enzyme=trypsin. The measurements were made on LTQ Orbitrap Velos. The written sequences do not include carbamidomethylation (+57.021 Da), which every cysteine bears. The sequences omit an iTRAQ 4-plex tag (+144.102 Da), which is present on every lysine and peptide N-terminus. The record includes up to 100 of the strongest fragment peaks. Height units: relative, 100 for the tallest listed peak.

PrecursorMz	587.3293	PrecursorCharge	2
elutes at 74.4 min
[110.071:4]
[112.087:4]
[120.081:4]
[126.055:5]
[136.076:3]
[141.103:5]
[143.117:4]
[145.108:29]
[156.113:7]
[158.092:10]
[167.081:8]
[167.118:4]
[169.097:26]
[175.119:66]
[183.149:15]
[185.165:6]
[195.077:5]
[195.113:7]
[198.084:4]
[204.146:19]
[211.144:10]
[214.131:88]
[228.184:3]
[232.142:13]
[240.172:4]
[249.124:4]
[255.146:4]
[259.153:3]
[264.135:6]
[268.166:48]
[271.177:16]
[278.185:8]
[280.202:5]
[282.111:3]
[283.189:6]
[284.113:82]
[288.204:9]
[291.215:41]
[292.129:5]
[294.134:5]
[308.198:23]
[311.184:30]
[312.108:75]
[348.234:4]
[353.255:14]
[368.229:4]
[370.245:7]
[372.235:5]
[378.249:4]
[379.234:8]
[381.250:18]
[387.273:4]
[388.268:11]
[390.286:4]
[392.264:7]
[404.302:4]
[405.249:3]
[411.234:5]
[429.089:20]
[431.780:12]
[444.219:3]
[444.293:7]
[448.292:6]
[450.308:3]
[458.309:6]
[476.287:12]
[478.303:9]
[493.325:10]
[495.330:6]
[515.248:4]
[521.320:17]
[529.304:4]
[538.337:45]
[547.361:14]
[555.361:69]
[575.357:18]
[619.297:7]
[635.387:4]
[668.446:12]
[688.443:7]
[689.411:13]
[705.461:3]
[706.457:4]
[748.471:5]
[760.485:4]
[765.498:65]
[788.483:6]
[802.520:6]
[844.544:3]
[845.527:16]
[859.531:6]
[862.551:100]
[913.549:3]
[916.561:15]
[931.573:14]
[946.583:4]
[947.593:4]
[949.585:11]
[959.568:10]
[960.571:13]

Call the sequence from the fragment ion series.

The precursor ion (m/z 587.3293, charge 2+) has a neutral mass of 1172.644 Da.

The y ions, taken from the C-terminus, build up from water plus a proton (19.018):
y1 175.119: +156.101 = R
y2 288.204: +113.085 = L/I
y3 387.273: +99.069 = V
y4 458.309: +71.036 = A
y5 555.361: +97.052 = P
y6 668.446: +113.085 = L/I
y7 765.498: +97.052 = P
y8 862.551: +97.053 = P
From the final y ion to the full peptide (MH+): 311.10 = S(+79.97) with the terminal +144.10

With a proton (1.007) as the starting point, the b ladder from the N-terminus reads:
b1 312.108: +311.101 = S(+79.97) with the terminal +144.10
b ion 619.297: +307.189 = an unread stretch

The spectrum is assigned to S[+79.9663]PPLPAVIR, calculated mass 1172.644 Da. The ladders do not distinguish L from I.

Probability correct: 99%
Marked peaks:
y8 862.551
a1 284.113
b1 312.108
y5 555.361
y1 175.119
y7 765.498
int PAV 268.166
precursor-H3PO4++ 538.337
b2-H3PO4 311.184
tag ion 145.108
int PA 169.097
int PPL 308.198
int PPLPAV 575.357
int LPAV 381.250
b4-H3PO4 521.320
y8-NH3 845.527
y2-NH3 271.177
int PL-CO 183.149
b6-H3PO4 689.411
y8++ 431.780
y6 668.446
int PPLPA 476.287
int PL 211.144
y1-NH3 158.092
y2 288.204
int PLPAV 478.303
int PLPA 379.234
y5++ 278.185
int PP 195.113
b4 619.297
y3-NH3 370.245
b7-H3PO4 788.483
y4 458.309
y7-NH3 748.471
int PA-CO 141.103
y3 387.273
imm(R-NH3) 112.087
int PP-CO 167.118
int PPLP 405.249